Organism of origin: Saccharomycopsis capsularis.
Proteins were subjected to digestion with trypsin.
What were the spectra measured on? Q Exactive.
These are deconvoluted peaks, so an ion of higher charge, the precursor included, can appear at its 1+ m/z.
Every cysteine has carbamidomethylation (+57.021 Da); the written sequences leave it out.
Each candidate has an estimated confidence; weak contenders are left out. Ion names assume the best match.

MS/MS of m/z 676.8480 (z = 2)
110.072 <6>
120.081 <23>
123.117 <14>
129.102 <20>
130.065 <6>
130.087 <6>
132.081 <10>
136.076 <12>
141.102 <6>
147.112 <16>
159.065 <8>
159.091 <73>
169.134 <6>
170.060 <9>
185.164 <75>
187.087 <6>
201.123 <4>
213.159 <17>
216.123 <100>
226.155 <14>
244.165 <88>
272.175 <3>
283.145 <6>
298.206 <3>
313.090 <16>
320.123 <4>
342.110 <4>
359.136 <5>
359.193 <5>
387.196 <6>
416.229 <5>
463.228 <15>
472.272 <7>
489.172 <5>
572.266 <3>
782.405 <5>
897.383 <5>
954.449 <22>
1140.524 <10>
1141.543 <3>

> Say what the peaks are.
147.11 y1 +K | 244.17 y2 +P | 359.19 y3 +D | 472.27 y4 +L | 782.41 y6 +FY | 954.45 y8 +GD | 1140.52 y9 +W | 213.16 b2 +VL | 129.10 y1-H2O | 130.09 y1-NH3 | 226.16 y2-H2O | 185.16 a2 | 320.12 int GDF | 359.14 int WGD | 120.08 imm. F | 136.08 imm. Y | 159.09 imm. W

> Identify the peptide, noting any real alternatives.
VLWGDFYLDPK
Confidence in the match: 99%

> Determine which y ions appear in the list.
y1, y2, y3, y4, y6, y8 and y9.

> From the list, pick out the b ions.
b2.

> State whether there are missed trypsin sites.
Zero.